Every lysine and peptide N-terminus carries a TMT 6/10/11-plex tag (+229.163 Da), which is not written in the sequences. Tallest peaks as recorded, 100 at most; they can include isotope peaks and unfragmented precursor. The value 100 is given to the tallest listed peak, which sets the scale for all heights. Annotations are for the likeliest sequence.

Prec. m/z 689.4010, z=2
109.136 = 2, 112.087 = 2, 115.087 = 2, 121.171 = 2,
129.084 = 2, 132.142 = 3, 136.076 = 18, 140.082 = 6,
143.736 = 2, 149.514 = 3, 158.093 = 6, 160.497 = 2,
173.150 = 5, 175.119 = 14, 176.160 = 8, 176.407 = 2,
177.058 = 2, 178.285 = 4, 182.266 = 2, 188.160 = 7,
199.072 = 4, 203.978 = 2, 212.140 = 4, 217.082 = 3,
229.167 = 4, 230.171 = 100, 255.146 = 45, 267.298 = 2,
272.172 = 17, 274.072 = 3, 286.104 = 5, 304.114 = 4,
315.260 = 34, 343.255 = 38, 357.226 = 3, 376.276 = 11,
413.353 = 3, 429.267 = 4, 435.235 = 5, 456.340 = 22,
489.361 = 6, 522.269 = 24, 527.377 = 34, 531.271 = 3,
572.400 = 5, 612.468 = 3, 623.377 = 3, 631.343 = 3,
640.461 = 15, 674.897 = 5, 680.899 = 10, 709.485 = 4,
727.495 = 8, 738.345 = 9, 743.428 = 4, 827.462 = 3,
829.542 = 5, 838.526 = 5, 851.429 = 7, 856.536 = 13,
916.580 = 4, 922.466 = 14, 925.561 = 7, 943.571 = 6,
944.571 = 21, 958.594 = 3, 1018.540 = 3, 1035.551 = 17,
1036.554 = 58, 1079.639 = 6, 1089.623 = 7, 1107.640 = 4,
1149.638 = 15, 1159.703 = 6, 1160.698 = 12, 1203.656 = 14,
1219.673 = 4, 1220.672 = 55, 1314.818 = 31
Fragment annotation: 175.119 y1 +R, 272.172 y2 +P, 435.235 y3 +Y, 522.269 y4 +S, 738.345 y6 +SE, 851.429 y7 +I, 922.466 y8 +A, 1035.551 y9 +L, 343.255 b1 +I, 456.340 b2 +L, 527.377 b3 +A, 640.461 b4 +I, 727.495 b5 +S, 856.536 b6 +E, 943.571 b7 +S, 158.093 y1-NH3, 255.146 y2-NH3, 709.485 b5-H2O, 838.526 b6-H2O, 925.561 b7-H2O, 315.260 a1, 612.468 a4, 199.072 internal SE-H2O, 217.082 internal SE, 286.104 internal SES-H2O, 304.114 internal SES, 112.087 Imm-R-NH3, 136.076 Imm-Y, 230.171 tag ion
Candidates: {"ILAISESYPR": "99%"}
Calculated mass: 1376.7867 Da; Precursor mass error: +0.6 ppm; Cleavages seen: 9 of 9; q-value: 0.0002; Protein: Desmoglein 3 (DSG2, A0A8C0SFV3); Residues: 467-476; Observed mass: 1376.787 Da; Order not shown by the fragments: none

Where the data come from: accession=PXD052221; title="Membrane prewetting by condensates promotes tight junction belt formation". The sample was taken from Canis lupus familiaris. The sample: strain: MDCK-II. The protease here was trypsin. Note that the instrument was Orbitrap Fusion Lumos.